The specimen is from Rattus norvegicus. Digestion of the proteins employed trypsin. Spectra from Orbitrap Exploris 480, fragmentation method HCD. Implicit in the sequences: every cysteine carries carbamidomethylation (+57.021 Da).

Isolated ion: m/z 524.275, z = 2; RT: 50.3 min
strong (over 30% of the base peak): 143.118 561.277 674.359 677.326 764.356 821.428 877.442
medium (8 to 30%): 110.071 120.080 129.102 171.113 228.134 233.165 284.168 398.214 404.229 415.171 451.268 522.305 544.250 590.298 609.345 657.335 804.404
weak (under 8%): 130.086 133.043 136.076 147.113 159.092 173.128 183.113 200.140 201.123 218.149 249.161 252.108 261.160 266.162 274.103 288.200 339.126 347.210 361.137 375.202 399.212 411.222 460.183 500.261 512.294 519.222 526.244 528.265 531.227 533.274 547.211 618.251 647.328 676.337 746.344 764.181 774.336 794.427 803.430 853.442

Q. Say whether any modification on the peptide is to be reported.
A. No modification to report.

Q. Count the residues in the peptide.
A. It has 10 residues.

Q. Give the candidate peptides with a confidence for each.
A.
1. GLLSSGEWAK	99%

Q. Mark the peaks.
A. 147.113 (y1) | 218.149 (y2) | 404.229 (y3) | 533.274 (y4) | 590.298 (y5) | 677.326 (y6) | 764.356 (y7) | 877.442 (y8) | 171.113 (b2) | 129.102 (y1-H2O) | 130.086 (y1-NH3) | 200.140 (y2-H2O) | 201.123 (y2-NH3) | 746.344 (y7-H2O) | 143.118 (a2) | 274.103 (SGE internal) | 361.137 (SSGE internal) | 460.183 (SGEW internal) | 159.092 (imm. W)

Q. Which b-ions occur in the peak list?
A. b2.